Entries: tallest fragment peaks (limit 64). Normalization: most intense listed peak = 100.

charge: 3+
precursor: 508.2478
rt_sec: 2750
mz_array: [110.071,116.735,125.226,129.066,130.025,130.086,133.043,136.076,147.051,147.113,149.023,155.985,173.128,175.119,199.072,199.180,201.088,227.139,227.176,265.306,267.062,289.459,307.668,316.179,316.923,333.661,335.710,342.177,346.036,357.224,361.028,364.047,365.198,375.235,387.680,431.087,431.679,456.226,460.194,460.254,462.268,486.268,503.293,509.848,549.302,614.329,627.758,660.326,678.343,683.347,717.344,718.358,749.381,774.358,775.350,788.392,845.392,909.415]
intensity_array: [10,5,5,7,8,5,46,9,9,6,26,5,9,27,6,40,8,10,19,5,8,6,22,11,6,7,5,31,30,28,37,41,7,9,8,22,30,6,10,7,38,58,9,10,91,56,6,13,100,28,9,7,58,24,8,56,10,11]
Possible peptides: {"RSIEQC[+57.0215]AESSSLR": "99%"}
Modifications: carbamidomethylation on C6 | Formula: C59H103N21O24S | Error: +0.7 ppm | Bonds covered: 9 of 12 | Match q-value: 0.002 | Measured neutral mass: 1521.722 Da | Specificity: one end was not made by the enzyme | Residues whose order the peaks leave open: R1-I3, S11-L12
Peak annotations: 678.343 -> y6; 549.302 -> y5; 749.381 -> y7; 486.268 -> b4; 614.329 -> b5; 133.043 -> C(cam) immonium; 462.268 -> y4; 357.224 -> b3; 175.119 -> y1; 774.358 -> b6; 307.668 -> b5++; 660.326 -> y6-H2O; 909.415 -> y8; 845.392 -> b7; 375.235 -> y3; 201.088 -> AE internal; 387.680 -> b6++

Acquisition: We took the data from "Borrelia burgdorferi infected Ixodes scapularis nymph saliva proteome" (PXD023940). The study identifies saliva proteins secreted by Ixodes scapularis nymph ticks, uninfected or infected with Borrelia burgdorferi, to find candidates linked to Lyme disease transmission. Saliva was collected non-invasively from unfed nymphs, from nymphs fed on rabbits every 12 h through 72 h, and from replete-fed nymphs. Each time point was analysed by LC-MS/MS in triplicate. Saliva collected into 2% pilocarpine-PBS; about 2 µg protein digested in-solution with trypsin in 2 M urea, reduced with TCEP, alkylated with iodoacetamide; nanoflow LC-MS/MS on a Q Exactive; spectral counting (NSAF). Sample details: organism: Ixodes scapularis; material: saliva. The enzyme used for digestion was trypsin. Acquisition was done on Q Exactive.